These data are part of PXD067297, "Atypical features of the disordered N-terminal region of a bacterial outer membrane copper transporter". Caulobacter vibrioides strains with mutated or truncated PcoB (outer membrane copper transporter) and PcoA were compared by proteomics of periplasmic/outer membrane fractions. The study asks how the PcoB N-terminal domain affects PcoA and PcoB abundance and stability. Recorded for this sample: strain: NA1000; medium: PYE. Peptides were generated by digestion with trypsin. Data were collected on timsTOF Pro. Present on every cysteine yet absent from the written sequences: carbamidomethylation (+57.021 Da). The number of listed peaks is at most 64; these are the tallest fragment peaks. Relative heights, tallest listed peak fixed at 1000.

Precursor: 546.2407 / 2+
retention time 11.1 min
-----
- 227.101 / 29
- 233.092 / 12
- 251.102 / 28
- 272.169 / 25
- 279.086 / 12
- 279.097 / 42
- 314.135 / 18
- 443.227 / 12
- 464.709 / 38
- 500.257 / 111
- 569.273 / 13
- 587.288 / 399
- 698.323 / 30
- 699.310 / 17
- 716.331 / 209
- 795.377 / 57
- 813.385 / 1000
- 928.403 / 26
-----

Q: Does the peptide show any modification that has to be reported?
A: Modifications to report: none.

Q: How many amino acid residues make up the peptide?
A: Residue count: 10.

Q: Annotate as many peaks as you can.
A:
y2 +PR: 272.169
y5 +GGN: 500.257
y6 +S: 587.288
y7 +E: 716.331
y8 +P: 813.385
y9 +D: 928.403
y9(2+): 464.709
b2 +YD: 279.097
y6-H2O: 569.273
y7-H2O: 698.323
y7-NH3: 699.310
y8-H2O: 795.377
a2: 251.102
int. PE: 227.101
int. PES: 314.135

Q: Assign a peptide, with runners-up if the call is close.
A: YDPESGGNPR
Match confidence: firm, 99%
Could also be: none found